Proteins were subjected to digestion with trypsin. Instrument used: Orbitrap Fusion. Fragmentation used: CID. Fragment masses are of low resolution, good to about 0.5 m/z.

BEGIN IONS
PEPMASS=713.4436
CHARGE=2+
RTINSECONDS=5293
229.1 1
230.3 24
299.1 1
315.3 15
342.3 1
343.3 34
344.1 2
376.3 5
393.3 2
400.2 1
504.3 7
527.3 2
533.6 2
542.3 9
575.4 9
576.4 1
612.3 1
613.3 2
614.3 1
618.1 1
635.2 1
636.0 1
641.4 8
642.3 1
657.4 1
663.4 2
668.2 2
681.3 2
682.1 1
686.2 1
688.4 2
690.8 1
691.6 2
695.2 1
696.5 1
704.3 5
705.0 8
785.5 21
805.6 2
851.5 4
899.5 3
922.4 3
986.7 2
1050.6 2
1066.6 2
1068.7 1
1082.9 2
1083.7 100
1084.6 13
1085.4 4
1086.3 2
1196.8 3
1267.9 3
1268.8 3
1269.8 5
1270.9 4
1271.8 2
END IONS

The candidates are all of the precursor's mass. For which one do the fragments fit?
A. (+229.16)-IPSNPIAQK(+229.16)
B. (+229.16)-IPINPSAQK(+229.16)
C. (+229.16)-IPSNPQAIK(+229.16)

A, sequence (+229.16)-IPSNPIAQK(+229.16). For the b and y ions, the match counts are 16 for A, 10 for B and 12 for C.

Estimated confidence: 99%
Peak labels: a(1) at 315.3, b(1) at 343.3, y(1) at 376.3, y(5)(2+) at 393.3, y(2) at 504.3, y(8)(2+) at 542.3, y(3) at 575.4, y(3) M+1 at 576.4, b(4) at 641.4, b(4) M+1 at 642.3, y(5) at 785.5, b(6) at 851.5, y(6) at 899.5, b(8) at 1050.6, y(8)-NH3 at 1066.6, y(8) at 1083.7, y(8) M+1 at 1084.6